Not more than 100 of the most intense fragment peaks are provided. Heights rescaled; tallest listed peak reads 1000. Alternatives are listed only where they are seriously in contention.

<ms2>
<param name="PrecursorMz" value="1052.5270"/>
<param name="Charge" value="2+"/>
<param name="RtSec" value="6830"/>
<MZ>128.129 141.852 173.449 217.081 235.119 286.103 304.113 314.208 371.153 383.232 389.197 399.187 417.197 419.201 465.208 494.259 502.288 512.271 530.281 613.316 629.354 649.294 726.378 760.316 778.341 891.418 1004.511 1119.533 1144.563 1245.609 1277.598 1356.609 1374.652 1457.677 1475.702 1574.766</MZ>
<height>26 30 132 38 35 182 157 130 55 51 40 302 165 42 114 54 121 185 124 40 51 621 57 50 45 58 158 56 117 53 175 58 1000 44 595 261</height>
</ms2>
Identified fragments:
465.208: y4
649.294: y6 +PS
778.341: y7 +E
891.418: y8 +L
1004.511: y9 +I
1119.533: y10 +D
1277.598: y12 +SA
1374.652: y13 +P
1475.702: y14 +T
1574.766: y15 +V
217.081: b2 +SE
304.113: b3 +S
417.197: b4 +L
530.281: b5 +L
629.354: b6 +V
1457.677: y14-H2O
286.103: b3-H2O
399.187: b4-H2O
512.271: b5-H2O
502.288: a5
235.119: internal PH
314.208: internal SLL
371.153: internal PSAD
419.201: internal PSPH
Candidate peptides:
1. SESLLVTPSADILEPSPHPD [0.99]
Mods: none
Backbone bonds with an ion: 13 of 19
Taxon: Homo sapiens
Observed mass: 2103.039 Da
Termini: one end was not made by the enzyme
Order not shown by the fragments: S1-E2, S9-A10, P15-S16, P17-D20

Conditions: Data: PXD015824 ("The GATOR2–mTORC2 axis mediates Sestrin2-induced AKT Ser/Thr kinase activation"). In terms of species, the sample is from Homo sapiens. Proteolytic enzyme: trypsin. MS/MS on Orbitrap Fusion, fragmentation by HCD.